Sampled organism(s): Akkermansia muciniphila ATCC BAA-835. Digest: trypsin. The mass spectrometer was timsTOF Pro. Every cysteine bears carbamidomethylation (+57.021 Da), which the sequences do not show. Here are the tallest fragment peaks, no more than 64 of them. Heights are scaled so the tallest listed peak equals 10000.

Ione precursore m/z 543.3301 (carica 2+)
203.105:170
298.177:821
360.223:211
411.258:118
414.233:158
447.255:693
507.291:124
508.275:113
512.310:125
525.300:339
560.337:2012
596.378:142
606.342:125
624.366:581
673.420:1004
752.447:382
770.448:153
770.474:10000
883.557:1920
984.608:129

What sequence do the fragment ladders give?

Given a precursor m/z of 543.3301 and a charge of 2+, the neutral mass equals 1084.646 Da.

y fragments, read from the C-terminus, starting with one water and one proton (19.018):
y? 360.223: +341.205 = an open gap
y? 447.255: +87.032 = S
y? 560.337: +113.082 = L/I
y? 673.420: +113.083 = L/I
y? 770.474: +97.054 = P
y? 883.557: +113.083 = L/I
y? 984.608: +101.051 = T
From the end of the y ladder to the whole peptide (MH+): 101.04 = T

Partial sequence: TTLPLLS{341.205}. Each L may be isoleucine.

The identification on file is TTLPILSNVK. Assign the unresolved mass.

341.205 Da is NVK, whose residues add up to 341.206.
The peptide's calculated mass is 1084.649 Da.

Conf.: confident, 99%
Annotated peaks: b2 at 203.105, b3-H2O at 298.177, y3 at 360.223, internal PILS at 411.258, internal LSNV at 414.233, y4 at 447.255, internal PILSN at 525.300, y5 at 560.337, internal PILSNV at 624.366, y6 at 673.420, y7 at 770.474, y8 at 883.557, y9 at 984.608